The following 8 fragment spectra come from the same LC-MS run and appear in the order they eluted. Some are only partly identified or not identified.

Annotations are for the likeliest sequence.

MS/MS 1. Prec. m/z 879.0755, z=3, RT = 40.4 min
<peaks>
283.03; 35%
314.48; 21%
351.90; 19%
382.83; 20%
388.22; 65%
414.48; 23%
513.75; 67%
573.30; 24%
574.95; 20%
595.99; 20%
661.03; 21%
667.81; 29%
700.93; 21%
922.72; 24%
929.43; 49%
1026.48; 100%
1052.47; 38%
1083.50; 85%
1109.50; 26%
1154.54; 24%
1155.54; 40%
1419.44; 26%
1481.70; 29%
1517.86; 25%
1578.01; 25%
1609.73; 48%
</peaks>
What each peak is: 388.22 y4, 573.30 y6, 929.43 y10, 1026.48 y11, 513.75 y11^2, 1083.50 y12, 1154.54 y13, 1052.47 b12, 1109.50 b13, 667.81 b16^2, 1609.73 b19
Peptide: GAP[Oxidation]GDRGEAGPAGPAGFAGPP[Oxidation]GADGQP[Oxidation]GAK
Confidence in the match: very low, 30%
Could also be: none close

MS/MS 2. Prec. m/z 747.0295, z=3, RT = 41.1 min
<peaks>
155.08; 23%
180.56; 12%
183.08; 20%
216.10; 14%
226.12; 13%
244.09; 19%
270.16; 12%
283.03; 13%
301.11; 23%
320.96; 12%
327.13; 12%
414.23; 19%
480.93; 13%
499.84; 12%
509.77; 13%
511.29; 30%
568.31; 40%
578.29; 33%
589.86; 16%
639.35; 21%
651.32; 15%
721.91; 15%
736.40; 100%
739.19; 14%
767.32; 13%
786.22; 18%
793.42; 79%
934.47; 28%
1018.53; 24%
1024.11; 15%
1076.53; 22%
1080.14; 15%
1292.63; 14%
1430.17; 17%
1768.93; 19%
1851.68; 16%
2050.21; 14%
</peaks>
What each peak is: 414.23 y4, 511.29 y5, 568.31 y6, 639.35 y7, 736.40 y8, 793.42 y9, 1018.53 y11, 509.77 y11^2, 934.47 y22^2, 244.09 b3, 301.11 b4, 216.10 a3, 155.08 internal-GP, 226.12 internal-PQ
Peptide: GDAGAP[Oxidation]GPGGPVGASGPQGPAGPP[Oxidation]GPK
Confidence in the match: very low, 15%
Could also be: GDAGAPGP[Oxidation]GGPVGASGPQGPAGPP[Oxidation]GPK [very low, 15%]
Localization is not certain.

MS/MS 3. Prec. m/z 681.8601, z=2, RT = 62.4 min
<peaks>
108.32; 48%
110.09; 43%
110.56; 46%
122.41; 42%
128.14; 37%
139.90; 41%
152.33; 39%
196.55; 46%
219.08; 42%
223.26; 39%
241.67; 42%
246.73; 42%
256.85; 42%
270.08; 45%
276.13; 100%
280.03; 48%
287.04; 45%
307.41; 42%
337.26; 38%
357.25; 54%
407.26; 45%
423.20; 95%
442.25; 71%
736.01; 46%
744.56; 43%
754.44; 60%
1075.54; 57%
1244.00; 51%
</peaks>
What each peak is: no ion series assigned
Peptide: not identified

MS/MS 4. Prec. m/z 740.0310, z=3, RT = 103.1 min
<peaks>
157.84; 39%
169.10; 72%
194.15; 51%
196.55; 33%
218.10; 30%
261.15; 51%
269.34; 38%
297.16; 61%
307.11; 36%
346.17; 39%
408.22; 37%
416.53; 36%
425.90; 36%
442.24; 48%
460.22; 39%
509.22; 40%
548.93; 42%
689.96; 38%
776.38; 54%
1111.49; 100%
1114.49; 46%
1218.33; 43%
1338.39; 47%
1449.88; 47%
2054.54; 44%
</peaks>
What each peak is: 261.15 y3, 408.22 y4, 1111.49 y10, 169.10 b2, 297.16 b3, 460.22 b4
Peptide: PAQYIAVHINPDQTMMFGGK
Confidence in the match: fairly high, 90%
Could also be: none close

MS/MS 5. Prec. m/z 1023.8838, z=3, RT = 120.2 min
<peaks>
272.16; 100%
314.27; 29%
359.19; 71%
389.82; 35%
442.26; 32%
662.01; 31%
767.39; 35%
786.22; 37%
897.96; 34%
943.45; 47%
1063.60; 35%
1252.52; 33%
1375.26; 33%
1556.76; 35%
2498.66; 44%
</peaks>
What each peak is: 359.19 y3, 943.45 y8, 1063.60 b20^2
Peptide: LMANPNHLSTLVNRPALGILPPENFPDK isolated at M+1
Confidence in the match: low, 60%
Could also be: none close

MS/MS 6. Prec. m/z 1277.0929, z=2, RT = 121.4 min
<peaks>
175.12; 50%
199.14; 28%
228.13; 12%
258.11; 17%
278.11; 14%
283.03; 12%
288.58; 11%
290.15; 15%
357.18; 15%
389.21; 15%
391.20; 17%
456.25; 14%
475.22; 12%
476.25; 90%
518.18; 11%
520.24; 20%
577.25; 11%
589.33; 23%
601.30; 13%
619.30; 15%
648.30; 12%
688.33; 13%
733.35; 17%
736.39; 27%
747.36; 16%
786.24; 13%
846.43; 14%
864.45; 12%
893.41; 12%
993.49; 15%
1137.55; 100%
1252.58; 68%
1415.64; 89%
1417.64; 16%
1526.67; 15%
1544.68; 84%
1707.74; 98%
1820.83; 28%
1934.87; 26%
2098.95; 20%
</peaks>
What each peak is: 175.12 y1, 290.15 y2, 389.21 y3, 476.25 y4, 589.33 y5, 736.39 y6, 864.45 y7, 993.49 y8, 1137.55 y10, 1252.58 y11, 1415.64 y12, 1544.68 y13, 1707.74 y14, 1820.83 y15, 1934.87 y16, 199.14 b2, 456.25 b5, 619.30 b6, 733.35 b7, 846.43 b8, 1526.67 y13-H2O, 601.30 b6-H2O, 228.13 internal-NL, 258.11 internal-EQ, 278.11 internal-YN, 357.18 internal-VAGE, 391.20 internal-YNL, 520.24 internal-EYNL
Peptide: VVAGEYNLYEYDGSEQFISVDR
Confidence in the match: medium, 75%
Could also be: none close

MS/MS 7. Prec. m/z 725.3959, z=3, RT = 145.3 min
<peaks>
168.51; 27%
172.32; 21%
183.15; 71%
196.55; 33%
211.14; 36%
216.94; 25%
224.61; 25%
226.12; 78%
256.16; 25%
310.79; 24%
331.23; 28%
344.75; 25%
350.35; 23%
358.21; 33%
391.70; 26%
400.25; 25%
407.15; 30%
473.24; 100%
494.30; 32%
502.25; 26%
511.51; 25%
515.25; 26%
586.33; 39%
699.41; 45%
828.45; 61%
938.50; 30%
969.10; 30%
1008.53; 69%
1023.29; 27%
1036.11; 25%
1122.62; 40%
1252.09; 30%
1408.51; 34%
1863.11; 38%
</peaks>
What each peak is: 331.23 y3, 494.30 y4, 1008.53 y9, 211.14 b2, 358.21 b3, 473.24 b4, 586.33 b5, 699.41 b6, 828.45 b7, 183.15 a2, 226.12 internal-PQ, 407.15 internal-NEY
Peptide: PLFDIIEPQLATVNEYALK
Confidence in the match: high, 99%
Could also be: none close

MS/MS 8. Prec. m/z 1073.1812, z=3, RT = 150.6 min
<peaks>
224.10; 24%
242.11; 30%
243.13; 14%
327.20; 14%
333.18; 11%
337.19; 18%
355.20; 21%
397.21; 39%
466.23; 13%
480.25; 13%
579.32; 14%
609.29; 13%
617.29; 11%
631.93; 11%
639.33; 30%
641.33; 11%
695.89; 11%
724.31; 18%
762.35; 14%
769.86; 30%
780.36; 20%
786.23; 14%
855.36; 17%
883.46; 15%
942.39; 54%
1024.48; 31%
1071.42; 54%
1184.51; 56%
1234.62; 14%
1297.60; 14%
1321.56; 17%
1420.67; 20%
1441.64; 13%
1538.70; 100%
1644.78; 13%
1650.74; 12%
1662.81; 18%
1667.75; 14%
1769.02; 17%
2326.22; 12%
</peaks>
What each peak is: 333.18 y3, 480.25 y4, 609.29 y5, 724.31 y6, 855.36 y7, 942.39 y8, 1071.42 y9, 1184.51 y10, 1297.60 y11, 1441.64 y13, 1538.70 y14, 769.86 y14^2, 1667.75 y15, 617.29 b6, 780.36 b7, 1024.48 b9, 762.35 b7-H2O, 224.10 internal-PGS-H2O, 242.11 internal-PGS, 243.13 internal-EL, 355.20 internal-PGSL, 397.21 internal-LEPG
Peptide: VMLGTDYPFP[Oxidation]LGELEPGSLIESMDEFDAK isolated at M+1
Confidence in the match: fairly high, 85%
Could also be: VMLGTDYP[Oxidation]FPLGELEPGSLIESMDEFDAK isolated at M+1 [very low, 5%]
Localization is not certain.

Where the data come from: Species sampled: Sparus aurata. Sample details: material: liver; trial: hypoxia; time: 48 h. The digestion used trypsin. Acquired on Q Exactive.